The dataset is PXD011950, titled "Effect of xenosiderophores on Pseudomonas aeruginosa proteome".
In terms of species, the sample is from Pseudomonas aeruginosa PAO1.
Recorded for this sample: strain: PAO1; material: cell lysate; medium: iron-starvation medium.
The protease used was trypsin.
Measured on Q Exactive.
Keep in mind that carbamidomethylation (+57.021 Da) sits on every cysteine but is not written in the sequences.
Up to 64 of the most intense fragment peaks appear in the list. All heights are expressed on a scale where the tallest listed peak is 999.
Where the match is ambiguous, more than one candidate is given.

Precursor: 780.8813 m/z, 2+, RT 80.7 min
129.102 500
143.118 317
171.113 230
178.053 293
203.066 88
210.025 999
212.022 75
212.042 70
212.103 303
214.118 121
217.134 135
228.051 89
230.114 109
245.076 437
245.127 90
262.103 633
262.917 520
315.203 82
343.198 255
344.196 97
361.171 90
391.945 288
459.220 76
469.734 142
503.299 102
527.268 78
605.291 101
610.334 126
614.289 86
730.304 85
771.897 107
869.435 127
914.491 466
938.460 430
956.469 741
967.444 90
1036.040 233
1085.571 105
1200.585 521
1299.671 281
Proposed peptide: ASALKPADDSPFVNE (confident)
PTMs: none; Chemical formula: C68H105N17O25; Calculated mass: 1559.7468 Da; Precursor error: +0.8 ppm; Intensity explained: 50%; Measured neutral mass: 1559.748 Da; Order not fixed by the main ion series: A1-A3, K5-D9, N14-E15
Identified fragments:
| m/z | ion |
|---|---|
| 262.103 | y_2 |
| 361.171 | y_3 |
| 605.291 | y_5 |
| 230.114 | b_3 |
| 343.198 | b_4 |
| 869.435 | b_9 |
| 956.469 | b_10 |
| 527.268 | b_11++ |
| 1200.585 | b_12 |
| 1299.671 | b_13 |
| 245.076 | y_2-NH3 |
| 212.103 | b_3-H2O |
| 938.460 | b_10-H2O |
| 469.734 | b_10-H2O++ |
| 315.203 | a_4 |
| 203.066 | internal DS |
| 214.118 | internal VN |
| 217.134 | internal PF-CO |
| 245.127 | internal PF |
| 344.196 | internal PFV |